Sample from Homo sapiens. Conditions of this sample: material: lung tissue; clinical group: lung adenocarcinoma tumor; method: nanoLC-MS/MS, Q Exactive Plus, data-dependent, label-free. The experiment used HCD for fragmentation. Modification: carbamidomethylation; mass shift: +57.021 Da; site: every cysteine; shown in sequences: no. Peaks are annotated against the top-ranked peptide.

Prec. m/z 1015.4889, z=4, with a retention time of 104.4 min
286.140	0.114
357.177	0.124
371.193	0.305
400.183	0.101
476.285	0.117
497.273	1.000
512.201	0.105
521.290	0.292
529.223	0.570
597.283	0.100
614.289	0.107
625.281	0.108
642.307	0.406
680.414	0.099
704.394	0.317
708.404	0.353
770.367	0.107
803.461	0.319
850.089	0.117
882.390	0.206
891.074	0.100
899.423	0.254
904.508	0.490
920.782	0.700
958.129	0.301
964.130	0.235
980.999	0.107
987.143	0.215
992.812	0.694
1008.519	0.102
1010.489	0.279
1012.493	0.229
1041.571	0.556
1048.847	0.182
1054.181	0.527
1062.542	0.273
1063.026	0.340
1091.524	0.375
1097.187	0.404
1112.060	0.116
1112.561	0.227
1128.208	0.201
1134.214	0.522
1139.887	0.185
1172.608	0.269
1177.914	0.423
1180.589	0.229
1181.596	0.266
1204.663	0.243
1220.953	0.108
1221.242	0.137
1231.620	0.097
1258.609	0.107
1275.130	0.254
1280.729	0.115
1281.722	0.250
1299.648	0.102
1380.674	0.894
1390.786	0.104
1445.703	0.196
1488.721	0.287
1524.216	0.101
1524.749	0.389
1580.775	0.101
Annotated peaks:
y24^2: 1380.674
y24^3: 920.782
y26^3: 992.812
b5: 529.223
y9: 1041.571
y28^3: 1054.181
y8: 904.508
b6: 642.307
y29^3: 1097.187
y7: 803.461
y6: 704.394
internal-ELQ: 371.193
y9^2: 521.290
y26^2: 1488.721
y18^2: 1062.542
y10: 1172.608
b8: 899.423
b9: 1012.493
y20^2: 1180.589
y19^2 M+1: 1112.561
b8-NH3: 882.390
y30^3: 1139.887
internal-NEL: 357.177
y4: 476.285
y22^3: 850.089
y19^2: 1112.060
b3: 286.140
b6-NH3: 625.281
y33^3: 1258.609
y17^2: 980.999
b7: 770.367
b5-NH3: 512.201
b4: 400.183
y28^2: 1580.775
y27^2: 1524.216
Possible sequences:
  ADVNELQEIASEPDSTHVYNVAEFDLMHTVVESLTR	high, 99%
Elemental formula: C175H272N46O63S | Calculated mass: 4057.9215 Da | Intensity explained: 58% | Protein match: Collagen alpha-1(XIV) chain (COL14A1, Q05707) | Position in protein: 297-332 | Residues whose order the peaks leave open: A1-V3, S11-E12, P13-D14, S15-T16, N20-L26, V31-E32, S33-R36